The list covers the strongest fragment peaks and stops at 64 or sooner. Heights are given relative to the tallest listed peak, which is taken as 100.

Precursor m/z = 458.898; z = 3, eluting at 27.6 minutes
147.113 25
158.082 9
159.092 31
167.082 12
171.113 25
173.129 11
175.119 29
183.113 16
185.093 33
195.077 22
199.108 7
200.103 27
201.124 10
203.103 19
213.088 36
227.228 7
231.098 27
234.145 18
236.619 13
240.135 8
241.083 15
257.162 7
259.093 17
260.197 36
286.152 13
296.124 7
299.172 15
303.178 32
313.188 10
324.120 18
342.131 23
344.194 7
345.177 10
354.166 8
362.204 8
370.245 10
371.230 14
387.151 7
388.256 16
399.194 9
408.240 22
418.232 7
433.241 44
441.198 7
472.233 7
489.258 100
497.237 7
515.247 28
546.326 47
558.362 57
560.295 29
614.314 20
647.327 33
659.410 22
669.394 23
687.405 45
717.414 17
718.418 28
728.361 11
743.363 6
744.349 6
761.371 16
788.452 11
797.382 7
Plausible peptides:
- KQEEVNSAWQR (99%)
Intensity explained: 36%; From protein: Spectrin alpha chain, non-erythrocytic 1 (sptan1, A0A8M9PQF2); Organism: Danio rerio; Observed mass: 1373.672 Da; Order not shown by the fragments: K1-Q2
What each peak is: [(159.09, "imm. W"), (175.12, "y1"), (185.09, "b3-NH3++"), (236.62, "y3-NH3++"), (240.14, "b2-NH3"), (257.16, "b2"), (286.15, "y2-NH3"), (303.18, "y2"), (387.15, "internal-QEE"), (399.19, "b7-H2O++"), (472.23, "y3-NH3"), (489.26, "y3"), (497.24, "b4-H2O"), (515.25, "b4"), (560.30, "y4"), (614.31, "b5"), (647.33, "y5"), (728.36, "b6"), (743.36, "y6-H2O"), (744.35, "y6-NH3"), (761.37, "y6"), (797.38, "b7-H2O")]

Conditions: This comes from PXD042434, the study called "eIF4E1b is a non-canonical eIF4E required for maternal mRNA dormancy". Organism: Danio rerio. Digestion enzyme: trypsin. Fragmentation = HCD.